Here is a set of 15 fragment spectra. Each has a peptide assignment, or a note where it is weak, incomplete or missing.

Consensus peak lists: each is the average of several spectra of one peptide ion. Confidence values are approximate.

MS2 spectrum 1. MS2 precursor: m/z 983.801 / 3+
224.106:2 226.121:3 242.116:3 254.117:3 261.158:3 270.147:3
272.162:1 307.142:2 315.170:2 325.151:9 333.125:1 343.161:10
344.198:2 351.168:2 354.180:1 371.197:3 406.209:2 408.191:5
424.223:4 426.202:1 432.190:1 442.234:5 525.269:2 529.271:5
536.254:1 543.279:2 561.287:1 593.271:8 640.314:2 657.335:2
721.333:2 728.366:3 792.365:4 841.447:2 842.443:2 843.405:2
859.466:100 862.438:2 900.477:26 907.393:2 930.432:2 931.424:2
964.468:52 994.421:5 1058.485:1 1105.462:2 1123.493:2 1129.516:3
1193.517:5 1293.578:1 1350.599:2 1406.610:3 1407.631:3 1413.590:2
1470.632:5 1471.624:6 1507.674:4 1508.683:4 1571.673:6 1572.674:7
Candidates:
1. LAFTAGTSVAATSTVTGGYAQSDAQGQM[+15.9949]NK - 90%
Modified residues: oxidation on M28
Stretches of unproven order: L1-V15, G18-Y19, A20-Q21, N29-K30
Fragment ions: 261.16 is y2; 344.20 is y3-CH4SO; 408.19 is y3; 529.27 is y5-CH4SO; 536.25 is y4; 593.27 is y5; 657.34 is y6-CH4SO; 721.33 is y6; 728.37 is y7-CH4SO; 792.37 is y7; 843.41 is y8-CH4SO; 907.39 is y8; 930.43 is y9-CH4SO; 931.42 is y9-CH4SO isotope; 994.42 is y9; 1058.49 is y10-CH4SO; 1105.46 is y10-NH3; 1129.52 is y11-CH4SO; 1193.52 is y11; 1406.61 is y14-CH4SO; 1407.63 is y14-CH4SO isotope; 1413.59 is y13; 1470.63 is y14; 1471.62 is y14 isotope; 1507.67 is y15-CH4SO; 1508.68 is y15-CH4SO isotope; 1571.67 is y15; 1572.67 is y15 isotope

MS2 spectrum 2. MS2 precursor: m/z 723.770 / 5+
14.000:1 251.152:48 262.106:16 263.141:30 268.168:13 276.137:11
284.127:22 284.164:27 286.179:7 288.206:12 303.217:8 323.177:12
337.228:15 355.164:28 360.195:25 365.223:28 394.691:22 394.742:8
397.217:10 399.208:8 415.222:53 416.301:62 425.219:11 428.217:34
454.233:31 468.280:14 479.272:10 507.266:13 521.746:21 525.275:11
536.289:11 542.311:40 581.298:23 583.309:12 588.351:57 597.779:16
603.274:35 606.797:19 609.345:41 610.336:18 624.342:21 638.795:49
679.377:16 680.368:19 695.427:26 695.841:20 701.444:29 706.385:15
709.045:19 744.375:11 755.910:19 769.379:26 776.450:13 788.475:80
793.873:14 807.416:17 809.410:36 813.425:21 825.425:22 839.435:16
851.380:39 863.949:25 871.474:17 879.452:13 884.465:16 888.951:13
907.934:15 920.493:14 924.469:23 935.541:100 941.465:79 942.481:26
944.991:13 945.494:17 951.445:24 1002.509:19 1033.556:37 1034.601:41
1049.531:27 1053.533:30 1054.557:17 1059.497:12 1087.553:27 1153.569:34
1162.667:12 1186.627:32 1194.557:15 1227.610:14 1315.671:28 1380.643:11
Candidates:
1. LHGDLHDFMQWKGPILTDSGGFQVFSLGDIRK - 99%
Modified residues: none
Stretches of unproven order: L1-H2, G3-L5, H6-D7, F8-Q10, K12-I15, S19-G21, G28-D29, R31-K32
Fragment ions: 251.15 is b2; 268.17 is int GPI; 303.22 is y2; 394.69 is b7^2+; 394.74 is y7^2+; 416.30 is y3; 468.28 is y8^2+; 536.29 is b5; 588.35 is y5; 597.78 is b10^2+; 701.44 is y6; 755.91 is y14^2+; 769.38 is b21^3+; 788.48 is y7; 813.43 is y15^2+; 863.95 is y16^2+; 879.45 is b15-H2O^2+; 920.49 is y17^2+; 935.54 is y8; 944.99 is b16^2+; 945.49 is b16^2+ isotope; 1034.60 is y9; 1087.55 is b19-H2O^2+; 1153.57 is b21^2+; 1162.67 is y10; 1194.56 is b10; 1380.64 is b11

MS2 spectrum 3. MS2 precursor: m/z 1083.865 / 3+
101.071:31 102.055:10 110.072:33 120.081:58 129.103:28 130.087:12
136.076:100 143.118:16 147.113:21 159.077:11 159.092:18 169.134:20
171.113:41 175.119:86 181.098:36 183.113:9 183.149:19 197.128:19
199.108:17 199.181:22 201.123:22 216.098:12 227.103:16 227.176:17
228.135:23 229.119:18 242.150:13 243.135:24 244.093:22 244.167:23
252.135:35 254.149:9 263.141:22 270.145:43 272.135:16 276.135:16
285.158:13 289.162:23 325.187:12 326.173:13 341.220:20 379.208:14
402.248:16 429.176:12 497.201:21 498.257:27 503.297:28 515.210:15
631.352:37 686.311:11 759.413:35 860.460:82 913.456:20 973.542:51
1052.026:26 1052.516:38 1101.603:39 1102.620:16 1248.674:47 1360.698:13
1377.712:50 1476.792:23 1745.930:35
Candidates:
1. LGGN[+0.9840]GDVWLNANEYPTAVEFQLTQQTLNR - 98%
Modified residues: deamidation on N4
Stretches of unproven order: L1-G2, N4-D6, V7-Y14, P15-A17
Fragment ions: 101.07 is immonium Q; 102.06 is immonium E; 120.08 is immonium F; 136.08 is immonium Y; 143.12 is a2; 159.09 is immonium W; 171.11 is b2; 175.12 is y1; 181.10 is int PT-H2O; 199.11 is int PT; 201.12 is int VE-CO; 216.10 is int NE-CO; 228.14 is b3; 229.12 is int VE; 242.15 is int QL; 244.09 is int NE; 252.14 is int PTA-H2O; 270.15 is int PTA; 272.14 is y2-NH3; 276.14 is int FQ; 289.16 is y2; 402.25 is y3; 429.18 is int NANE; 497.20 is b6-H2O; 498.26 is int PTAVE; 503.30 is y4; 515.21 is b6; 631.35 is y5; 759.41 is y6; 860.46 is y7; 973.54 is y8; 1101.60 is y9; 1102.62 is y9 isotope; 1248.67 is y10; 1360.70 is y11-NH3; 1377.71 is y11; 1476.79 is y12; 1745.93 is y15

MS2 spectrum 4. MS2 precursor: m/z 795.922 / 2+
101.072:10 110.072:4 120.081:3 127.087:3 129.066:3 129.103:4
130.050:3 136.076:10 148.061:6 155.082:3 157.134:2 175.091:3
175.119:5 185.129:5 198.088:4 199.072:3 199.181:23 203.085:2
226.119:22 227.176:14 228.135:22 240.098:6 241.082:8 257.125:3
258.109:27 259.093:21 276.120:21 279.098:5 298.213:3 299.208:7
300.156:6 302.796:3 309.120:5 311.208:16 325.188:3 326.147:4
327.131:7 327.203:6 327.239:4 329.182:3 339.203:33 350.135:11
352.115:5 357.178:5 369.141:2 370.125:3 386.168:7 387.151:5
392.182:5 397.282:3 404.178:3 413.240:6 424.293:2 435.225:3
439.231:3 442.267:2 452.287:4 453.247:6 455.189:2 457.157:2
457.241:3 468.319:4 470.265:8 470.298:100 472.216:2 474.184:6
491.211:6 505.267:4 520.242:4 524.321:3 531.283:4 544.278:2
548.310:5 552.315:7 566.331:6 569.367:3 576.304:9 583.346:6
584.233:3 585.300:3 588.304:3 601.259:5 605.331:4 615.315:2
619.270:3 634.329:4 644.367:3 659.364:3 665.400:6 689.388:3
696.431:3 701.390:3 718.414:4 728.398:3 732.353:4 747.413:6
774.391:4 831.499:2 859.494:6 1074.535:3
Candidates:
1. LIYDALGIIQSQQE - 99%
Modified residues: none
Stretches of unproven order: Y3-D4, G7-I8
Fragment ions: 101.07 is immonium Q; 130.05 is y1-H2O; 136.08 is immonium Y; 148.06 is y1; 199.18 is a2; 227.18 is b2; 258.11 is y2-H2O; 259.09 is y2-NH3; 276.12 is y2; 300.16 is int DAL; 329.18 is int IQS; 350.14 is int YDA; 357.18 is int DALG; 386.17 is y3-H2O; 387.15 is y3-NH3; 392.18 is int IYD; 397.28 is int LGII; 404.18 is y3; 442.27 is int IIQS; 457.24 is int IQSQ; 472.22 is int QSQQ; 474.18 is y4-NH3; 491.21 is y4; 505.27 is b4; 548.31 is a5; 576.30 is b5; 601.26 is y5-H2O; 619.27 is y5; 689.39 is b6; 728.40 is b7-H2O; 732.35 is y6; 831.50 is a8; 859.49 is b8

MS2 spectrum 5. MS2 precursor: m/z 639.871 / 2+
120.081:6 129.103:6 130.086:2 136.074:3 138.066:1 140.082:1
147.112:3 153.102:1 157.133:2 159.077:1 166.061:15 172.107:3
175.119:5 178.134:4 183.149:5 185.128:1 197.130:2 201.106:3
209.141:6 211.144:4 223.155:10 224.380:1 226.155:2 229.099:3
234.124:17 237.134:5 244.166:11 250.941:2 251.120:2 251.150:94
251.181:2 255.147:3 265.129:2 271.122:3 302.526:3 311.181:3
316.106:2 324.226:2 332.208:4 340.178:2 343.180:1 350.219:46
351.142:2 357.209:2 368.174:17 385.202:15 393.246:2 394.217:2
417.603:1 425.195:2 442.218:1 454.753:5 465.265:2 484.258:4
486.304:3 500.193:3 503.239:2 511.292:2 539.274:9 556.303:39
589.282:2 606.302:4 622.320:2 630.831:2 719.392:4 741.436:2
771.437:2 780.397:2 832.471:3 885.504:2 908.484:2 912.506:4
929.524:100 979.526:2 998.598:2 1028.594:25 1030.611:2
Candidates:
1. LHVPLIC[+57.0215]ITGR - 99%
Modified residues: carbamidomethylation on C7
Stretches of unproven order: L1-H2, C7-G10
Fragment ions: 159.08 is int TG; 175.12 is y1; 183.15 is int PL-CO; 197.13 is int VP; 209.14 is int HV-CO; 211.14 is int PL; 223.16 is a2; 237.13 is int HV; 251.15 is b2; 324.23 is int PLI; 332.21 is b3-H2O; 350.22 is b3; 465.27 is y8^2+; 484.26 is int PLIC[+57.0215]; 589.28 is y5-NH3; 606.30 is y5; 719.39 is y6; 832.47 is y7; 912.51 is y8-NH3; 929.52 is y8; 1028.59 is y9

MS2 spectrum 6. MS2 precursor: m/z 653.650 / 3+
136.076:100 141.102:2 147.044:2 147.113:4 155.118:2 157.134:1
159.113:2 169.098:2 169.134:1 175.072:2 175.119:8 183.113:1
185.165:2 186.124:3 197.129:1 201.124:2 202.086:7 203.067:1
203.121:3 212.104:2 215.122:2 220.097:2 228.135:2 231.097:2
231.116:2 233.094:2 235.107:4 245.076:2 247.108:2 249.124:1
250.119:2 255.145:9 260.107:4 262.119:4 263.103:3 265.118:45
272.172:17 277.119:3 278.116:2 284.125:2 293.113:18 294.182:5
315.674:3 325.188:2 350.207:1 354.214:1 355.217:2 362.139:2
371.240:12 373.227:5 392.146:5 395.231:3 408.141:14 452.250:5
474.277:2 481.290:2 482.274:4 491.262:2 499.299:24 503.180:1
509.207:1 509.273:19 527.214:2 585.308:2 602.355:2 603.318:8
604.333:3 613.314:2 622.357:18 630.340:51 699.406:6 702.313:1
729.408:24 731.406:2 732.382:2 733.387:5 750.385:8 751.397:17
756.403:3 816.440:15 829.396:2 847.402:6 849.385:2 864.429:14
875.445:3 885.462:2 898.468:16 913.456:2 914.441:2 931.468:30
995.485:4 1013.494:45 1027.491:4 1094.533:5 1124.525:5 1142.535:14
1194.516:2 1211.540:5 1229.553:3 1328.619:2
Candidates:
1. KLMTEFN[+0.9840]YN[+0.9840]SVMQVPR - 99%
Modified residues: deamidation on N7 and deamidation on N9
Stretches of unproven order: K1-M3
Fragment ions: 136.08 is immonium Y; 169.13 is int VP-CO; 175.07 is int N[+0.9840]S-CO; 175.12 is y1; 186.12 is y3^2+; 197.13 is int VP; 203.07 is int N[+0.9840]S; 203.12 is int VM-CO; 228.14 is int QV; 231.10 is int TE; 231.12 is int VM; 233.09 is int MT; 235.11 is int FN[+0.9840]-CO; 249.12 is int EF-CO; 255.15 is y2-NH3; 260.11 is int MQ; 263.10 is int FN[+0.9840]; 272.17 is y2; 277.12 is int EF; 315.67 is y5^2+; 325.19 is int QVP; 354.21 is y3-NH3; 355.22 is b3-H2O; 362.14 is int MTE; 371.24 is y3; 373.23 is b3; 392.15 is int EFN[+0.9840]; 474.28 is b4; 481.29 is y4-H2O; 482.27 is y4-NH3; 499.30 is y4; 509.21 is int MTEF; 585.31 is b5-H2O; 603.32 is b5; 613.31 is y5-NH3; 630.34 is y5; 729.41 is y6; 732.38 is b6-H2O; 750.39 is b6; 816.44 is y7; 847.40 is b7-H2O; 913.46 is y8-H2O; 914.44 is y8-NH3; 931.47 is y8; 1094.53 is y9

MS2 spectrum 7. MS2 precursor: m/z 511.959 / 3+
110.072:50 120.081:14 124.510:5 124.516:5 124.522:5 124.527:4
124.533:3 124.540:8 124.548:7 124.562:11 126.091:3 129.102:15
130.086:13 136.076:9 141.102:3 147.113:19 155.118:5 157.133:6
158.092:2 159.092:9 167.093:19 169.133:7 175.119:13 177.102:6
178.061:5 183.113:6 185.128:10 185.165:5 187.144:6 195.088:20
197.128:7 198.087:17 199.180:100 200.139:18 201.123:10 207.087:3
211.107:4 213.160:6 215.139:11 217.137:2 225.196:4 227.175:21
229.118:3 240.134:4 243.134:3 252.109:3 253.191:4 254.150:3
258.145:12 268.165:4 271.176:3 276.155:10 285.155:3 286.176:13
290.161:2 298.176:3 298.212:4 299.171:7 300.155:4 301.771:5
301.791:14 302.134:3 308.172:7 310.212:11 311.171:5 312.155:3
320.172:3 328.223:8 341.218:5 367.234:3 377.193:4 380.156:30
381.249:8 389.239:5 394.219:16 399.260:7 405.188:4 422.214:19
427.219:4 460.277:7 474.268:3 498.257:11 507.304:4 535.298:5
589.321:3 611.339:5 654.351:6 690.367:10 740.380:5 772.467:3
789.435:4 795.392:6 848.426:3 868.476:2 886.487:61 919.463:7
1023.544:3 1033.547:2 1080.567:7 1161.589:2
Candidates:
1. LINLGHPVTEALEK - 99%
Modified residues: none
Stretches of unproven order: none
Fragment ions: 110.07 is immonium H; 129.10 is y1-H2O; 130.09 is y1-NH3; 147.11 is y1; 199.18 is a2; 227.18 is b2; 258.15 is y2-H2O; 276.16 is y2; 285.16 is int NLG; 298.18 is int PVT; 302.13 is int TEA; 308.17 is int LGH; 341.22 is b3; 389.24 is y3; 422.21 is int NLGH; 427.22 is int PVTE; 460.28 is y4; 474.27 is y13^3+; 498.26 is int PVTEA; 589.32 is y5; 611.34 is int PVTEAL; 654.35 is y12^2+; 690.37 is y6; 789.44 is y7; 868.48 is y8-H2O; 886.49 is y8; 1023.54 is y9; 1080.57 is y10

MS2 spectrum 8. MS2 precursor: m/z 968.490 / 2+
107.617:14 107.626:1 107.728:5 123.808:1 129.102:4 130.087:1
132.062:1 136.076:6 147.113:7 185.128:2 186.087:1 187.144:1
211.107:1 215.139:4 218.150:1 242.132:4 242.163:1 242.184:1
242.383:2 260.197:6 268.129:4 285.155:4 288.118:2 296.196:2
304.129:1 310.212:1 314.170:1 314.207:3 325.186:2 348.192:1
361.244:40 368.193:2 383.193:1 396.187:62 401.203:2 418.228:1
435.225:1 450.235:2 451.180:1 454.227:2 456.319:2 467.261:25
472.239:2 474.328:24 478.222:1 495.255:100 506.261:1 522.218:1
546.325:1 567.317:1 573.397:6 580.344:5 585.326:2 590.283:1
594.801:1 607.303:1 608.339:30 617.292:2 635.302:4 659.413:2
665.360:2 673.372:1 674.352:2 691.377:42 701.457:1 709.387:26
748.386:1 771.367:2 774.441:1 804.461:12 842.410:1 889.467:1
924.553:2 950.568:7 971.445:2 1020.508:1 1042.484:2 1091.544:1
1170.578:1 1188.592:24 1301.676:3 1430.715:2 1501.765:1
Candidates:
1. LAYSAELPAMDDLKAEAK - 90%
Modified residues: none
Stretches of unproven order: L1-A2, A15-E16
Fragment ions: 129.10 is y1-H2O; 130.09 is y1-NH3; 136.08 is immonium Y; 147.11 is y1; 185.13 is b2; 218.15 is y2; 348.19 is b3; 401.20 is y4-NH3; 418.23 is y4; 435.23 is b4; 506.26 is b5; 546.33 is y5; 594.80 is y11^2+; 607.30 is a6; 617.29 is b6-H2O; 635.30 is b6; 659.41 is y6; 748.39 is b7; 774.44 is y7; 889.47 is y8; 1020.51 is y9; 1091.54 is y10; 1170.58 is y11-H2O; 1188.59 is y11; 1301.68 is y12; 1430.72 is y13; 1501.77 is y14

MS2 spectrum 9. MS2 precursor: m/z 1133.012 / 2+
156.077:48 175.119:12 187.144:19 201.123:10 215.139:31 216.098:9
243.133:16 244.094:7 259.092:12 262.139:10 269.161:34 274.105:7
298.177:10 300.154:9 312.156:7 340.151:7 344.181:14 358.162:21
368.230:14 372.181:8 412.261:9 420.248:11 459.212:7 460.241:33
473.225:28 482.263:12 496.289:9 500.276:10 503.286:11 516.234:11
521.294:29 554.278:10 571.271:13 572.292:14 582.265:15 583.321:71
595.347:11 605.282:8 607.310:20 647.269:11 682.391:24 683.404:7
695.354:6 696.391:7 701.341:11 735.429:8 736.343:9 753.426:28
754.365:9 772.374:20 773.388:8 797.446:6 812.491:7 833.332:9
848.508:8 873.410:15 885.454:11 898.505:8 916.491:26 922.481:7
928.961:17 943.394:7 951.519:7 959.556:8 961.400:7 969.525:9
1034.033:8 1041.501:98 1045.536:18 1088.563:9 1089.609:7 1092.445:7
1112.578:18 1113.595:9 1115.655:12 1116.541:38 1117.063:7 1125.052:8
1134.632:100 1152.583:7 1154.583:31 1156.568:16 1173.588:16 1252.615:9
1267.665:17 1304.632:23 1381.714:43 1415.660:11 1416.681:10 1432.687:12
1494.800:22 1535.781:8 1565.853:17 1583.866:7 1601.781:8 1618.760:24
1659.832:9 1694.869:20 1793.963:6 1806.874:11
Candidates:
1. LEDTGMGEQMQEYAVSQVLH - 99%
Modified residues: none
Stretches of unproven order: L1-E2, G7-E8
Fragment ions: 156.08 is y1; 215.14 is a2; 243.13 is b2; 269.16 is y2; 274.11 is int DTG; 340.15 is b3-H2O; 358.16 is b3; 368.23 is y3; 459.21 is b4; 496.29 is y4; 516.23 is b5; 583.32 is y5; 647.27 is b6; 682.39 is y6; 683.40 is y6 isotope; 753.43 is y7; 772.37 is y13-H2O^2+; 833.33 is b8; 916.49 is y8; 943.39 is b9-H2O; 961.40 is b9; 1045.54 is y9; 1092.45 is b10; 1156.57 is y10-NH3; 1173.59 is y10; 1304.63 is y11; 1415.66 is y12-NH3; 1416.68 is y12-NH3 isotope; 1432.69 is y12; 1618.76 is y14

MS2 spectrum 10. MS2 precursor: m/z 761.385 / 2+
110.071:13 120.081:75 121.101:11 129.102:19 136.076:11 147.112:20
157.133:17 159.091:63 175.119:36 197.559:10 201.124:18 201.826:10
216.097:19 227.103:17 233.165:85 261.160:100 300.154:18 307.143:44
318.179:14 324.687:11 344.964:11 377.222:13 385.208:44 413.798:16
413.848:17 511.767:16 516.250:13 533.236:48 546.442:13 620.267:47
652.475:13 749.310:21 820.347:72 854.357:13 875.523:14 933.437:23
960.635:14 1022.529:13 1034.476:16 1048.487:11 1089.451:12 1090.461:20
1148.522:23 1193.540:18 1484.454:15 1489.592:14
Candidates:
1. LFINTLAESPEC[+57.0215]K - 99%
Modified residues: carbamidomethylation on C12
Stretches of unproven order: L1-F2, P10-E11
Fragment ions: 120.08 is immonium F; 129.10 is y1-H2O; 147.11 is y1; 216.10 is int NT; 227.10 is int PE; 233.17 is a2; 261.16 is b2; 307.14 is y2; 533.24 is y4; 620.27 is y5; 749.31 is y6; 820.35 is y7; 933.44 is y8; 1034.48 is y9; 1148.52 is y10

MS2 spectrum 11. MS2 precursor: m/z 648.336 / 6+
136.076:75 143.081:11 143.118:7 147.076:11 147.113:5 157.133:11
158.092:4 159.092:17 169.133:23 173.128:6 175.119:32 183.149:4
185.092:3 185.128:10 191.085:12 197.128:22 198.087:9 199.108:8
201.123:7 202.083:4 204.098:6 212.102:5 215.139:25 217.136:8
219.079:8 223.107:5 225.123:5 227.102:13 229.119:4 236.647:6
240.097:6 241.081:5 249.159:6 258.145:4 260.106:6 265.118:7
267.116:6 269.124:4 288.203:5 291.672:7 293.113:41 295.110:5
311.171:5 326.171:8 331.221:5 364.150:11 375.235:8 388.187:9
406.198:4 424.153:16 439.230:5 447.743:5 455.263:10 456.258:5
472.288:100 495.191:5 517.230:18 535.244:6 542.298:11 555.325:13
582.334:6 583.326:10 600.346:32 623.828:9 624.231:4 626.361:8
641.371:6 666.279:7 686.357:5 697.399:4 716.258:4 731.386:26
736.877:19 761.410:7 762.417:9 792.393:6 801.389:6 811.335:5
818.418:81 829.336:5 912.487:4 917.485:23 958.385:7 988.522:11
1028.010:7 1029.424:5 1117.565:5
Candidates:
1. KGGVNVAAGTGISNYINTIPVEEQPEYPGNLELERR - 90%
Modified residues: none
Stretches of unproven order: K1-N5, G9-G11, I12-I19, P20-Q24, P25-E26, P28-E34
Fragment ions: 136.08 is immonium Y; 158.09 is y1-NH3; 175.12 is y1; 258.15 is int GIS; 269.12 is int PGN; 326.17 is int PVE; 331.22 is y2; 439.23 is b5-NH3; 447.74 is b11-H2O^2+; 456.26 is b5; 542.30 is y9^2+; 555.33 is b6; 623.83 is y10^2+; 626.36 is b7; 686.36 is b15-H2O^2+; 697.40 is b8; 736.88 is y12^2+; 792.39 is y13-NH3^2+; 912.49 is b11; 1028.01 is y17^2+

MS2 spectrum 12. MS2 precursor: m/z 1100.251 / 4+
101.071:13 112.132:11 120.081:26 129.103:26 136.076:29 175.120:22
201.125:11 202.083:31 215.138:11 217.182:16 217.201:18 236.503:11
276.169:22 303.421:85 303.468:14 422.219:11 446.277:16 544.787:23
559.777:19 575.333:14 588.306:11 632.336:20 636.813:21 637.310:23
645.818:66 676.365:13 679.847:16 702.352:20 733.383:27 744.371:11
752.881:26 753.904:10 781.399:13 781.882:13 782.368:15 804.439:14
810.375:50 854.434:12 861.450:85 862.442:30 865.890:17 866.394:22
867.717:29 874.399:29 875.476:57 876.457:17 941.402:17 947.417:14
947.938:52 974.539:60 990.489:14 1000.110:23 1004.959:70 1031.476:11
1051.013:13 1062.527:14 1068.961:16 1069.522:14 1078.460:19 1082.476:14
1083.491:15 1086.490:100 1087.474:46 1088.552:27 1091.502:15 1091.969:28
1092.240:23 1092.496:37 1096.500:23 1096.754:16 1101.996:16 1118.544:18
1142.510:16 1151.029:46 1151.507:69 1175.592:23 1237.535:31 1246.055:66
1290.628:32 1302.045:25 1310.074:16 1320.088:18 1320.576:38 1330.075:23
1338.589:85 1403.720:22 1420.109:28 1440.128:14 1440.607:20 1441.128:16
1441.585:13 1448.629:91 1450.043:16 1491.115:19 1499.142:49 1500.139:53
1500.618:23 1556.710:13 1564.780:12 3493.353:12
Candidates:
1. LGFKGETQINSDLTGYGQ[+0.9840]WEYN[+0.9840]FQGNNSEGADAQTGNKTR - 45%
2. LGFKGETQINSDLTGYGQWEYN[+0.9840]FQGN[+0.9840]NSEGADAQTGNKTR - 35%
3. LGFKGETQINSDLTGYGQWEYN[+0.9840]FQGNN[+0.9840]SEGADAQTGNKTR - 10%
4. LGFKGETQINSDLTGYGQWEYNFQGN[+0.9840]N[+0.9840]SEGADAQTGNKTR - 5%
Fragment ions (first sequence): 101.07 is immonium Q; 120.08 is immonium F; 136.08 is immonium Y; 175.12 is y1; 202.08 is int NS; 215.14 is int LT; 276.17 is y2; 422.22 is b8-H2O^2+; 446.28 is b4; 544.79 is b10^2+; 559.78 is y11^2+; 575.33 is y5; 588.31 is b11^2+; 632.34 is b6; 636.81 is b12-H2O^2+; 637.31 is b12-NH3^2+; 645.82 is b12^2+; 676.37 is y6; 702.35 is b13^2+; 733.38 is b7; 744.37 is b14-NH3^2+; 752.88 is b14^2+; 781.40 is b15^2+; 781.88 is y15^2+; 804.44 is y7; 810.38 is y16^2+; 854.43 is b16-NH3^2+; 861.45 is b8; 862.44 is b8 isotope; 865.89 is y17-NH3^2+; 866.39 is y17-NH3^2+ isotope; 874.40 is y17^2+; 875.48 is y8; 947.42 is b18-NH3^2+; 947.94 is y18^2+; 974.54 is b9; 990.49 is y9; 1078.46 is y20-NH3^2+; 1088.55 is b10; 1118.54 is y11; 1142.51 is y21-H2O^2+; 1151.51 is y21^2+; 1175.59 is b11; 1290.63 is b12; 1403.72 is b13; 1448.63 is y14

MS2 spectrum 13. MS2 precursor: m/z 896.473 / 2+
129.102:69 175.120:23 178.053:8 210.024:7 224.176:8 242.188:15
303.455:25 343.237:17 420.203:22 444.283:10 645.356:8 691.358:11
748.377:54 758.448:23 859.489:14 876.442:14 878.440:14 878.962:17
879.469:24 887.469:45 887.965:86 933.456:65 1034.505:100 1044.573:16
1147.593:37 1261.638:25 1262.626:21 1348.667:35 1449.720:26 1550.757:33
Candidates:
1. KLTTSNLTGQGGTINMR - 99%
Modified residues: none
Stretches of unproven order: K1-L2, G12-I14, N15-M16
Fragment ions: 175.12 is y1; 224.18 is b2-H2O; 242.19 is b2; 343.24 is b3; 420.20 is y3; 444.28 is b4; 645.36 is b6; 691.36 is y6; 748.38 is y7; 758.45 is b7; 859.49 is b8; 876.44 is y8; 887.47 is prec-H2O^2+; 887.97 is prec-NH3^2+; 933.46 is y9; 1034.51 is y10; 1044.57 is b10; 1147.59 is y11; 1261.64 is y12; 1262.63 is y12 isotope; 1348.67 is y13; 1449.72 is y14; 1550.76 is y15

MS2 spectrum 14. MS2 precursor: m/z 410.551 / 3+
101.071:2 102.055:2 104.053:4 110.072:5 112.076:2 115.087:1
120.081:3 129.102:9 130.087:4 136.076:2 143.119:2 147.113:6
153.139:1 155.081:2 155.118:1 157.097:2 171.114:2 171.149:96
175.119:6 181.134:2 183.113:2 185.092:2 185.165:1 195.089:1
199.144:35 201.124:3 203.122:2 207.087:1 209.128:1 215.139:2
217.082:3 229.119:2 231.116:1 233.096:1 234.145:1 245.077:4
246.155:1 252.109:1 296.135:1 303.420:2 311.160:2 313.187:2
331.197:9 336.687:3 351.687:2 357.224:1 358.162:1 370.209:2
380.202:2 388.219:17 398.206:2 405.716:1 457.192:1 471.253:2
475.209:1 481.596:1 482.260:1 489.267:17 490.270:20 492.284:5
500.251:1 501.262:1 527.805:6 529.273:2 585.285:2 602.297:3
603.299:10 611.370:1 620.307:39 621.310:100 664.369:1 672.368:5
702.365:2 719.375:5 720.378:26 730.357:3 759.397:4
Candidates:
1. LDEISPGDKQK - 90%
Modified residues: none
Stretches of unproven order: L1-D2, P6-Q10
Fragment ions: 101.07 is immonium Q; 102.06 is immonium E; 129.10 is y1-H2O; 130.09 is y1-NH3; 147.11 is y1; 201.12 is a2; 229.12 is b2; 336.69 is y6^2+; 358.16 is b3; 380.20 is y7^2+; 471.25 is b4; 501.26 is y9^2+; 672.37 is y6; 759.40 is y7

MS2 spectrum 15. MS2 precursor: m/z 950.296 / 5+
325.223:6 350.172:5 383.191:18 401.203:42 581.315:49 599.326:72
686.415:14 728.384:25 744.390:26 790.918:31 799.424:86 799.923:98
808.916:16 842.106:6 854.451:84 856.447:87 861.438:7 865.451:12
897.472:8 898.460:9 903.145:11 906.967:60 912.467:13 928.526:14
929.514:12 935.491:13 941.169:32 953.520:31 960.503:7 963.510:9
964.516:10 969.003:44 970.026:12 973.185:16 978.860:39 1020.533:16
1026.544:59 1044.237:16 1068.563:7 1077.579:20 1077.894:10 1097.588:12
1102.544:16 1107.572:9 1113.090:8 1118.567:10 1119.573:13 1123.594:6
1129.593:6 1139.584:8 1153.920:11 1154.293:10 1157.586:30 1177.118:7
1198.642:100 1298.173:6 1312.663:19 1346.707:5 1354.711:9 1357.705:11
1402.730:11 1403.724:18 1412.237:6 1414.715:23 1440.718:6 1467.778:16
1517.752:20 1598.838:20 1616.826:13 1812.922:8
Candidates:
1. KPVVYVGGGAITAGC[+57.0215]HQQLKETVEALN[+0.9840]LPVVC[+57.0215]SLMGLGAFPATHR - 90%
Modified residues: carbamidomethylation on C15, deamidation on N27 and carbamidomethylation on C32
Stretches of unproven order: K1-V3, V4-V6, G7-A10, I11-Q18, K20-E21, T22-E24, P29-V30, S33-L34, G36-L37, P41-R45
Fragment ions: 325.22 is b3; 401.20 is int TVEA; 581.32 is y5; 686.42 is b6; 728.38 is y6; 799.42 is y7; 808.92 is y15^2+; 856.45 is y8; 865.45 is b25^3+; 898.46 is y17-NH3^2+; 903.15 is b26^3+; 906.97 is y17^2+; 912.47 is b18^2+; 928.53 is b10; 929.51 is b10 isotope; 960.50 is b19-NH3^2+; 963.51 is y18^2+; 969.00 is b19^2+; 1026.54 is y10; 1068.56 is y20-H2O^2+; 1077.58 is y20^2+; 1097.59 is b21^2+; 1113.09 is y21^2+; 1139.58 is y11-H2O; 1157.59 is y11; 1357.71 is y13; 1402.73 is b27-H2O^2+; 1517.75 is y14; 1616.83 is y15; 1812.92 is y17

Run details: The sample originates from Escherichia coli. Which fragmentation method? HCD.